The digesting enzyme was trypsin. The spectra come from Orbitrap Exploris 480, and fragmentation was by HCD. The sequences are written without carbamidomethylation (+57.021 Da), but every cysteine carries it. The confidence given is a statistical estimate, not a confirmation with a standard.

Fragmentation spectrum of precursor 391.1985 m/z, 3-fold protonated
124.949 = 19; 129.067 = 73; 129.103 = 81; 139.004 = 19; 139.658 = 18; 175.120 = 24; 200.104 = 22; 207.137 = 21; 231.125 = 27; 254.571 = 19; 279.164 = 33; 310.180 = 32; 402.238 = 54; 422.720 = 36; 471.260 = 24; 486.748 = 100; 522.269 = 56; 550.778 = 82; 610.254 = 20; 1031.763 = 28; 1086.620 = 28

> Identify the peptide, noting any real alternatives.
1. AGAGAASEPERR (confident)

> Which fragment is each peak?
129.067 b2
175.120 y1
200.104 b3
279.164 y4^2
422.720 y7^2
486.748 y9^2
522.269 y10^2
550.778 y11^2

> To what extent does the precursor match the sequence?
The computed m/z is 391.1987; the error is therefore -0.4 ppm.

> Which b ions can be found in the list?
b2 and b3.